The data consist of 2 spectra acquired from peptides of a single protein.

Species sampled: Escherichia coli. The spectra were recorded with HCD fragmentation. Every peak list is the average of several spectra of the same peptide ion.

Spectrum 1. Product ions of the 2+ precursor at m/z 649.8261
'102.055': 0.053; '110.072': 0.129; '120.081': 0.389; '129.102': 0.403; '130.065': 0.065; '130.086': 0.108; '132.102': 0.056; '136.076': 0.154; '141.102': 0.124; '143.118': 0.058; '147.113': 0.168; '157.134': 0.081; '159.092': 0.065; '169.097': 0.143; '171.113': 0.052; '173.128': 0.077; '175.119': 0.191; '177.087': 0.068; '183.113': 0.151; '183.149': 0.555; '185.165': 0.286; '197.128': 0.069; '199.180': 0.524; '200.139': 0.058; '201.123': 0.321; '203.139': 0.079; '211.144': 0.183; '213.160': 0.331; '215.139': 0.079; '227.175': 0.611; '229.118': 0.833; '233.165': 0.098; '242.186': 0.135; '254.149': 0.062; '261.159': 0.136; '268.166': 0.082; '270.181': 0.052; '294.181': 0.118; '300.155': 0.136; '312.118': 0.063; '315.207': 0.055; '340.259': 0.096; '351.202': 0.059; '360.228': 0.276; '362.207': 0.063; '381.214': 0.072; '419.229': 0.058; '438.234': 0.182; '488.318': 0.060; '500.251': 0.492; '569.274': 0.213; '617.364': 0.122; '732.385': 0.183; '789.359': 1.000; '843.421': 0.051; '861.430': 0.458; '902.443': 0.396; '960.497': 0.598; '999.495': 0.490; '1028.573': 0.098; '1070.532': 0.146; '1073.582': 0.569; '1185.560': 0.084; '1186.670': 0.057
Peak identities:
  147.113 y1 +K
  294.181 y2 +F
  381.214 y3 +S
  438.234 y4 +G
  569.274 y5 +M
  789.359 y7 +GY
  902.443 y8 +I
  999.495 y9 +P
  500.251 y9++
  1070.532 y10 +A
  1185.560 y11 +D
  229.118 b2 +LD
  300.155 b3 +A
  129.102 y1-H2O
  130.086 y1-NH3
  201.123 a2
  141.102 int(AP-CO)
  143.118 int(IG-CO)
  169.097 int(AP)
  171.113 int(IG)
  183.149 int(PI-CO)
  211.144 int(PI)
  268.166 int(PIG)
  120.081 imm F
  136.076 imm Y
Candidates:
- LDAPIGYMGSFK (99%)

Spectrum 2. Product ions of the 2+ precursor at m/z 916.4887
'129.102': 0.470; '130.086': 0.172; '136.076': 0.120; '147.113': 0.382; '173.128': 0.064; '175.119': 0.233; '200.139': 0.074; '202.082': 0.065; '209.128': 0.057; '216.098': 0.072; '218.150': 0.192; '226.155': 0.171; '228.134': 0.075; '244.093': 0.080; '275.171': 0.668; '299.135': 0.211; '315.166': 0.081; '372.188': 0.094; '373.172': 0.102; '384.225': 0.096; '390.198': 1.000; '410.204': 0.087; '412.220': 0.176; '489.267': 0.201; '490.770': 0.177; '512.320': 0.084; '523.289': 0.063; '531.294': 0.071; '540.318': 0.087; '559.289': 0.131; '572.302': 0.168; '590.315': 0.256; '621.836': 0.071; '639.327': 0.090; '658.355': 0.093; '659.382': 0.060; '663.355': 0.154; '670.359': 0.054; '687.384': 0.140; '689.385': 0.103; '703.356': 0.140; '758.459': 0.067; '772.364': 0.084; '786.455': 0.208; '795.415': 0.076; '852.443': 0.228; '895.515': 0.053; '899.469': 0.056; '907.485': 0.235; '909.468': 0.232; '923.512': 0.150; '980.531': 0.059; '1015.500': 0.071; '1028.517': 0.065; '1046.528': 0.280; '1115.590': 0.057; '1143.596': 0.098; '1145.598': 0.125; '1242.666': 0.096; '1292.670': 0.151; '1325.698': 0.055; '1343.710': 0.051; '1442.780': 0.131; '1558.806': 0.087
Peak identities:
  147.113 y1 +K
  218.150 y2 +A
  275.171 y3 +G
  390.198 y4 +N[Deamidated]
  489.267 y5 +V
  590.315 y6 +T
  689.385 y7 +V
  852.443 y8 +Y
  909.468 y9 +G
  1046.528 y10 +H
  1145.598 y11 +V
  1292.670 y12 +F
  226.155 b2 +KP
  540.318 b5 +SNL
  687.384 b6 +F
  786.455 b7 +V
  923.512 b8 +H
  980.531 b9 +G
  490.770 b9++
  1143.596 b10 +Y
  572.302 b10++
  1242.666 b11 +V
  621.836 b11++
  1343.710 b12 +T
  1442.780 b13 +V
  129.102 y1-H2O
  130.086 y1-NH3
  200.139 y2-H2O
  372.188 y4-H2O
  373.172 y4-NH3
  1028.517 y10-H2O
  209.128 b2-NH3
  410.204 b4-NH3
  523.289 b5-NH3
  670.359 b6-NH3
  1325.698 b12-H2O
  663.355 b12-H2O++
  512.320 a5
  659.382 a6
  758.459 a7
  895.515 a8
  1115.590 a10
  907.485 p-H2O++
  202.082 int(SN)
  228.134 int(NL)
  244.093 int(N[Deamidated]GA)
  299.135 int(PSN)
  315.166 int(SNL)
  412.220 int(PSNL)
  559.289 int(PSNLF)
  658.355 int(PSNLFV)
  136.076 imm Y
Candidates:
- KPSNLFVHGYVTVN[Deamidated]GAK (99%)

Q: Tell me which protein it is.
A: Methionine--tRNA ligase (metG, P00959).

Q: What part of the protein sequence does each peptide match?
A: LDAPIGYMGSFK (255-266), KPSNLFVHGYVTVNGAK (317-333).

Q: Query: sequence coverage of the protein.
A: A total of 29 of 677 residues (4%).